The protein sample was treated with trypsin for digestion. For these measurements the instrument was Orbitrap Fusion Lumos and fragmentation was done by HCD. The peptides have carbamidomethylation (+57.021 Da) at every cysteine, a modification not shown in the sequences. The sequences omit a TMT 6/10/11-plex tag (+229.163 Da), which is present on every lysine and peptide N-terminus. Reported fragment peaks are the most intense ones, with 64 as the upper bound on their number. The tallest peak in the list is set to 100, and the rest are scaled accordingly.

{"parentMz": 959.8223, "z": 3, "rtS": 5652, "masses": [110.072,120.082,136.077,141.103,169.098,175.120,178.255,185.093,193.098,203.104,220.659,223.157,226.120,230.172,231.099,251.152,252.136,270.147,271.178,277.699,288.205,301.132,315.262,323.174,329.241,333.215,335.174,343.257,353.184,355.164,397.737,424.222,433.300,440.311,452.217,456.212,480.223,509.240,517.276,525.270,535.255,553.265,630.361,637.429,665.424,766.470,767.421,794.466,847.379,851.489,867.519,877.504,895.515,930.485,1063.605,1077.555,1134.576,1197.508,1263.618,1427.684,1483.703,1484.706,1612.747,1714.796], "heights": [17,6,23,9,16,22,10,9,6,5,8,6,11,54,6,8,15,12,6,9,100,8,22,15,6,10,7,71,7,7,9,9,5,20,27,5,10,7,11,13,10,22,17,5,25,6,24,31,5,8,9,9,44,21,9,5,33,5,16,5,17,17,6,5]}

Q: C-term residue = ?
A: That is arginine (R).

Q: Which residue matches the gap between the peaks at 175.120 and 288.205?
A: They sit 113.085 apart, and that matches leucine or isoleucine (L/I) (residue mass 113.084).

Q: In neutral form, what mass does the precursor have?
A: By the relation M = (m/z − 1.00728) × 3, M is 2876.445 Da.

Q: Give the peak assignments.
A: 175.120 -> y1 +R; 288.205 -> y2 +I; 517.276 -> y4 +ND; 630.361 -> y5 +L; 767.421 -> y6 +H; 930.485 -> y7 +Y; 1077.555 -> y8 +F; 1134.576 -> y9 +G; 1263.618 -> y10 +E; 1483.703 -> y12 +GY; 1612.747 -> y13 +E; 343.257 -> b1 +L; 440.311 -> b2 +P; 665.424 -> b4 +PQ; 794.466 -> b5 +E; 895.515 -> b6 +T; 1063.605 -> b8 +PA; 271.178 -> y2-NH3; 877.504 -> b6-H2O; 315.262 -> a1; 637.429 -> a4; 766.470 -> a5; 867.519 -> a6; 141.103 -> internal PA-CO; 169.098 -> internal PA; 185.093 -> internal TT-H2O; 203.104 -> internal TT; 223.157 -> internal HL-CO; 226.120 -> internal PQ; 231.099 -> internal ET; 251.152 -> internal HL; 252.136 -> internal TPA-H2O; 270.147 -> internal TPA; 301.132 -> internal YH; 323.174 -> internal PPQ; 355.164 -> internal PQE; 452.217 -> internal PPQE; 456.212 -> internal PQET; 480.223 -> internal HLND; 553.265 -> internal PPQET; 110.072 -> imm H; 120.082 -> imm F; 136.077 -> imm Y; 230.172 -> intact tag; 1484.706 -> y12 iso1

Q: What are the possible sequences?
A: {"LPPQETPATTEGYEGFYHLNDIR": "firm"}

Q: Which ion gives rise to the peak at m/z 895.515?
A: The peak at m/z 895.515 is the ion b6, which here means the first 6 residues (LPPQET), charge 1+.

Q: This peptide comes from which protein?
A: Peptidase T (pepT, B8G1J0), residues 246 to 268.

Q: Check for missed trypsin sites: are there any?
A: The peptide contains none.